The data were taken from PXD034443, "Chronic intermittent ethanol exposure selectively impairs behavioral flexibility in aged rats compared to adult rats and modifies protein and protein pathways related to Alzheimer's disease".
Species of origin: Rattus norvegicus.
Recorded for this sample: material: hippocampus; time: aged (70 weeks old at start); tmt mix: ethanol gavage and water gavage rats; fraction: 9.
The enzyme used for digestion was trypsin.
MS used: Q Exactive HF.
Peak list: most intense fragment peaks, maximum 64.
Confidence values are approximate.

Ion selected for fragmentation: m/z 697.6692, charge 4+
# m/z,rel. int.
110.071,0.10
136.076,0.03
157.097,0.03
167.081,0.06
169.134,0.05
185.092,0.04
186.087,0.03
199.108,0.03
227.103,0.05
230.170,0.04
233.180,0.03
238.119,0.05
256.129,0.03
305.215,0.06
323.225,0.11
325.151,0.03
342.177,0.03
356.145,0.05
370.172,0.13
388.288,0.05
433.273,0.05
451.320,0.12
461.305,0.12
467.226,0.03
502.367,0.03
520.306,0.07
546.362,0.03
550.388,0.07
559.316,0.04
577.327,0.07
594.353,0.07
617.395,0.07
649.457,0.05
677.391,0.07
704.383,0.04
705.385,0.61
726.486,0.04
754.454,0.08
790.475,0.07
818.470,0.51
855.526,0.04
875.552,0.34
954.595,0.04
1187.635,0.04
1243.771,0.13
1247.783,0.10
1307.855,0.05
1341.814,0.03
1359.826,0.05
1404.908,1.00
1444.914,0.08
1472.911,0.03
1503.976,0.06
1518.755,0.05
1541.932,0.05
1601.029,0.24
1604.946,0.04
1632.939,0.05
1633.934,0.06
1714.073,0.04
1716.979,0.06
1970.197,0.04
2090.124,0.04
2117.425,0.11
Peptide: [+304.2071]-GASGQLPSANPVPK[+304.2071]PEVVK[+304.2071]
How sure: 99%
Chemical formula: C107[13C]21H214N26[15N]6O35; Precursor mass error: +0.0 ppm; Share of listed intensity explained: 69%; Cleavages seen: 13 of 18; Observed mass: 2786.648 Da; Order not shown by the fragments: G1-A2, P7-N10, P15-E16
What each peak is: 451.320 -> y1; 550.388 -> y2; 649.457 -> y3; 875.552 -> y5; 1307.855 -> y6; 1404.908 -> y7; 1503.976 -> y8; 1601.029 -> y9; 1970.197 -> y13; 433.273 -> b2; 520.306 -> b3; 577.327 -> b4; 705.385 -> b5; 818.470 -> b6; 1187.635 -> b10; 559.316 -> b4-H2O; 677.391 -> a5; 790.475 -> a6; 157.097 -> int. PS-CO; 167.081 -> int. PS-H2O; 185.092 -> int. PS; 186.087 -> int. GQ; 199.108 -> int. PE-CO; 227.103 -> int. PE; 238.119 -> int. PSA-H2O; 256.129 -> int. PSA; 370.172 -> int. PSAN; 467.226 -> int. PSANP; 726.486 -> int. PVPK[+304.2071]; 855.526 -> int. PK[+304.2071]PEV; 954.595 -> int. PK[+304.2071]PEVV; 305.215 -> whole tag